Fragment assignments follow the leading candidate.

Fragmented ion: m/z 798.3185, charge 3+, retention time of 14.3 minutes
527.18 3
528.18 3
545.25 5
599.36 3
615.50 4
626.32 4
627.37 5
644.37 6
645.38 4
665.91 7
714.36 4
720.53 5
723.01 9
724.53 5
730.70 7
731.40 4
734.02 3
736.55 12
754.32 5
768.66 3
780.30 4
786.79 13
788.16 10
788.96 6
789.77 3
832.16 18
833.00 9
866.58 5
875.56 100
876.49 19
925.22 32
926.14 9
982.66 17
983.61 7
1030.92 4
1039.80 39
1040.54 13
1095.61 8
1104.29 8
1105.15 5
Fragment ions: y13++ (615.50), y14++ (665.91), y15++ (723.01), y16++ (788.16), y17++ (832.16), y18++ (875.56), y19++ (925.22), y20++ (982.66), y21++ (1039.80), y22+++ (736.55), b5+ (545.25), b6+ (644.37), b7+ (731.40), b22++ (1095.61), b5-H2O+ (527.18), b5-NH3+ (528.18), b6-H2O+ (626.32)
Candidate: DAENDVSSMNTHEGGEGDAASDGK, probability 0.99
Mods: none
Molecular formula: C91H141N29O45S
Error: -0.8 ppm
Cleavages seen: 11 of 23
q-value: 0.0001
Source protein: Uncharacterized protein (Tb07.10C21.370, Q582H8)
Position in protein: 440-463
Protein's organism: Trypanosoma brucei

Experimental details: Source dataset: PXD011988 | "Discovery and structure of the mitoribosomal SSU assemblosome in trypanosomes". Material from Trypanosoma brucei brucei TREU927 was analysed. Sample conditions: strain: TREU927; material: affinity-purified mitoribosomal small subunit assembly intermediate. enzyme=trypsin. These spectra were measured on LTQ Orbitrap Elite. Fragment m/z values are accurate only to about 0.5.